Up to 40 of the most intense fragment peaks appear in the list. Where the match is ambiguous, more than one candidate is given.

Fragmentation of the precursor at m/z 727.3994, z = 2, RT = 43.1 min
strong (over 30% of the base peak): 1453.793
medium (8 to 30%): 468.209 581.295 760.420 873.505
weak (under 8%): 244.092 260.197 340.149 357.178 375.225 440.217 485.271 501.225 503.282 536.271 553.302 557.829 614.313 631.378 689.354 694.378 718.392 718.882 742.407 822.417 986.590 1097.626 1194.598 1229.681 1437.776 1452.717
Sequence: [Gln->pyro-Glu]-QIDQLIEKQDIK
Confidence: more likely than not, 70%
Other candidates: [Gln->pyro-Glu]-QLDQLIEKQDIK - less likely, 30%
Annotation for the leading candidate: internal DQ at 244.092; y2 at 260.197; b3 at 340.149; internal IDQ at 357.178; y3 at 375.225; a4 at 440.217; b4 at 468.209; y4-H2O at 485.271; y4 at 503.282; a5 at 553.302; y9 2+ at 557.829; b5 at 581.295; y5 at 631.378; b6 at 694.378; parent-H2O 2+ at 718.392; parent-NH3 2+ at 718.882; y6-H2O at 742.407; y6 at 760.420; y7 at 873.505; y8 at 986.590; y9-NH3 at 1097.626; b10 at 1194.598; y10 at 1229.681; parent at 1453.793

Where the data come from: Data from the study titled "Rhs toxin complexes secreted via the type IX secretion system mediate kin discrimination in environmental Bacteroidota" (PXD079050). Source species: Chryseobacterium nematophagum. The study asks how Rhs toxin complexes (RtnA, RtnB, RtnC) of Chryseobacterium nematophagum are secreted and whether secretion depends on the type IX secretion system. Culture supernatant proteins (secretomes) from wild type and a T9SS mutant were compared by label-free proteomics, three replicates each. The sample: material: culture supernatant (secreted proteins); genotype: wild type; time: overnight culture; extract: TCA precipitation. The enzyme used for digestion was trypsin. Instrument used: timsTOF HT.